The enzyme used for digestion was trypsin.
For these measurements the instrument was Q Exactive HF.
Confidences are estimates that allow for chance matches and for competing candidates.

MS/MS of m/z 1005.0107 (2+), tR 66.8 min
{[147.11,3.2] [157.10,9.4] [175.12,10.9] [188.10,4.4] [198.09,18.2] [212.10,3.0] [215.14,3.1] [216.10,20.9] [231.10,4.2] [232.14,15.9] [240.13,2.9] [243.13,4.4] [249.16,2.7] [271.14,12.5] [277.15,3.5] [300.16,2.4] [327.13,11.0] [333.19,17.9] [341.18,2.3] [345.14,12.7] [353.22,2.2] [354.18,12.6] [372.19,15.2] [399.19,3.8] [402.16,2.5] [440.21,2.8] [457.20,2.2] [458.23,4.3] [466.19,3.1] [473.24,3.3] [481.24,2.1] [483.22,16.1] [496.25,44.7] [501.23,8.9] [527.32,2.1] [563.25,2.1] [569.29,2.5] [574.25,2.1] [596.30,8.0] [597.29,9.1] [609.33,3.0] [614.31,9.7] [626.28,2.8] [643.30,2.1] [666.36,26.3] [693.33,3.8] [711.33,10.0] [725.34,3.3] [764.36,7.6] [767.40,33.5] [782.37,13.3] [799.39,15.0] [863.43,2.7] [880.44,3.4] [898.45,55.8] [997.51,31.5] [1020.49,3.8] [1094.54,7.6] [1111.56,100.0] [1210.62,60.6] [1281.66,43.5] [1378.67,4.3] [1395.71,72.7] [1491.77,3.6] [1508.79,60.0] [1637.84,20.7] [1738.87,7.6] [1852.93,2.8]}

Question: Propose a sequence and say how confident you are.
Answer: GVNTELNAVNVMTGIYTGR (firm)

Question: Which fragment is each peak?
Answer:
157.10,b2
175.12,y1
188.10,int NT-CO
198.09,int NT-H2O
215.14,int EL-CO
216.10,int NT
231.10,int TE
232.14,y2
243.13,int EL
249.16,int IY-CO
271.14,b3
277.15,int IY
327.13,int NTE-H2O
333.19,y3
345.14,int NTE
354.18,b4-H2O
372.19,b4
458.23,int NTEL
473.24,a5
483.22,b5-H2O
496.25,y4
501.23,b5
596.30,b6-H2O
597.29,b6-NH3
609.33,y5
614.31,b6
666.36,y6
711.33,b7-NH3
767.40,y7
782.37,b8-NH3
799.39,b8
997.51,y9
1210.62,y11
1281.66,y12
1378.67,y13-NH3
1395.71,y13
1491.77,y14-NH3
1508.79,y14
1637.84,y15
1738.87,y16
1852.93,y17

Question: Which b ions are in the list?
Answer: b2, b3, b4, b5, b6 and b8.

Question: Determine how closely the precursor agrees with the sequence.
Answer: A theoretical m/z of 1005.0097 puts the error at +1.0 ppm.